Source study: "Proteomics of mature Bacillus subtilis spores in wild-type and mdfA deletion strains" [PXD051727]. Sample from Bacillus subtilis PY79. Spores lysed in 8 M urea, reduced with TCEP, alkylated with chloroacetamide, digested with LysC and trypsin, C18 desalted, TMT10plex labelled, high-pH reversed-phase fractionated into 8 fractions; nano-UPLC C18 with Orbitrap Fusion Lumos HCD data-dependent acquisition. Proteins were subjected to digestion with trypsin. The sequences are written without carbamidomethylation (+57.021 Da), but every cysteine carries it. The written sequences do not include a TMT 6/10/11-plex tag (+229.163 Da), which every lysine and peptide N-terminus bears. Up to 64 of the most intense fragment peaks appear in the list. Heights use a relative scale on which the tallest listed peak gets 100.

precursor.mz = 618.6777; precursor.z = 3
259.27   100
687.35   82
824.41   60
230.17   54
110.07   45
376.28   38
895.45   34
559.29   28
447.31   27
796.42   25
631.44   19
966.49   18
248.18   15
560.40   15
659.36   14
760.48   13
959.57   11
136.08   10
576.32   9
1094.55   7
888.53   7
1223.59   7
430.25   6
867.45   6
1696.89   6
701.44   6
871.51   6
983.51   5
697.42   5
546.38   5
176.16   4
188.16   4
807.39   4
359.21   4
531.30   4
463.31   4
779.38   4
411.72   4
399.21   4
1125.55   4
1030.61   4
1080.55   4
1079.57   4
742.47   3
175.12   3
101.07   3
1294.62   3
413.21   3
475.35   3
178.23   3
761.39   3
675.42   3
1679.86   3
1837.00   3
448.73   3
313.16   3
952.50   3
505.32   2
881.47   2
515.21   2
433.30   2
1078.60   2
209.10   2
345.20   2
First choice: EAEQHAAQEALAK
Probability correct: 0.99
Modified residues: only the fixed ones; Formula: C74[13C]8H134N20[15N]2O26; Mass error: +3.4 ppm; Explained intensity: 69%; Cleavages seen: 12 of 12; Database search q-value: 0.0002; Protein match: Ribonuclease 3 (rnc, P51833); Precursor neutral mass: 1853.011 Da; Order not fixed by the main ion series: none
Fragment matches:
259.27   100 (unknown)
687.35   82 (b4)
824.41   60 (b5)
230.17   54 (intact tag)
110.07   45 (immonium H)
376.28   38 (y1)
895.45   34 (b6)
559.29   28 (b3)
447.31   27 (y2)
796.42   25 (a5)
631.44   19 (y4)
966.49   18 (b7)
248.18   15 (unknown)
560.40   15 (y3)
659.36   14 (a4)
760.48   13 (y5)
959.57   11 (y7)
136.08   10 (unknown)
576.32   9 (unknown)
1094.55   7 (b8)
888.53   7 (y6)
1223.59   7 (b9)
430.25   6 (b2)
867.45   6 (unknown)
1696.89   6 (unknown)
701.44   6 (unknown)
871.51   6 (y6-NH3)
983.51   5 (unknown)
697.42   5 (unknown)
546.38   5 (unknown)
176.16   4 (unknown)
188.16   4 (unknown)
807.39   4 (b5-NH3)
359.21   4 (b1)
531.30   4 (a3)
463.31   4 (unknown)
779.38   4 (unknown)
411.72   4 (unknown)
399.21   4 (unknown)
1125.55   4 (unknown)
1030.61   4 (y8)
1080.55   4 (unknown)
1079.57   4 (unknown)
742.47   3 (y5-H2O)
175.12   3 (unknown)
101.07   3 (immonium Q)
1294.62   3 (b10)
413.21   3 (unknown)
475.35   3 (unknown)
178.23   3 (unknown)
761.39   3 (unknown)
675.42   3 (unknown)
1679.86   3 (unknown)
1837.00   3 (unknown)
448.73   3 (unknown)
313.16   3 (unknown)
952.50   3 (unknown)
505.32   2 (unknown)
881.47   2 (unknown)
515.21   2 (unknown)
433.30   2 (unknown)
1078.60   2 (unknown)
209.10   2 (int(HA))
345.20   2 (unknown)